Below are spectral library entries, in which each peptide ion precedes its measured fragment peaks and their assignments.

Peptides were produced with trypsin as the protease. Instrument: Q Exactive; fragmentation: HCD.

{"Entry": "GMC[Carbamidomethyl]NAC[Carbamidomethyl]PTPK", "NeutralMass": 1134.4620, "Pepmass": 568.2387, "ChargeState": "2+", "m_z": [91.717, 109.811, 113.071, 125.018, 132.142, 133.043, 142.798, 147.113, 148.342, 161.074, 161.496, 169.134, 195.782, 233.131, 244.165, 275.079, 321.923, 338.293, 346.119, 353.094, 419.224, 442.262, 673.326, 730.946, 787.373, 947.409, 1114.851], "h": [235, 304, 953, 224, 235, 937, 225, 319, 218, 679, 224, 343, 233, 688, 999, 267, 273, 265, 226, 236, 251, 468, 413, 282, 437, 352, 278], "label": ["", "", "", "", "", "immonium C(cam)", "", "y1", "", "a2", "", "", "", "", "y2", "", "", "", "internal C[Carbamidomethyl]NA", "", "", "y4", "y6", "", "y7", "y8", ""]}
Probability: 99%

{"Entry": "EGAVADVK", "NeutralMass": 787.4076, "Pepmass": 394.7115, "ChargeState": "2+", "m_z": [55.054, 72.081, 84.044, 84.081, 86.096, 92.331, 101.071, 102.055, 113.071, 129.066, 129.102, 130.086, 140.143, 141.066, 143.108, 143.118, 147.113, 157.372, 169.061, 171.113, 187.071, 212.103, 228.170, 230.150, 240.098, 246.181, 258.108, 266.159, 280.282, 286.140, 296.737, 311.172, 339.166, 357.175, 361.208, 432.246, 531.314, 602.351, 762.018, 767.736], "h": [40, 999, 132, 67, 58, 25, 44, 112, 26, 33, 150, 65, 29, 41, 21, 203, 251, 18, 113, 68, 54, 57, 46, 23, 38, 500, 25, 51, 42, 49, 18, 188, 56, 26, 104, 491, 131, 34, 20, 19], "label": ["", "immonium V", "immonium E-H2O", "immonium K-NH3", "", "", "internal GA-CO", "a1", "", "internal GA", "y1-H2O", "y1-NH3", "", "", "", "internal AV-CO", "y1", "", "b2-H2O", "internal AV", "b2", "", "y2-H2O", "", "b3-H2O", "y2", "b3", "y5²⁺", "", "internal VAD", "", "", "b4-H2O", "b4", "y3", "y4", "y5", "y6", "", ""]}
Probability: 99%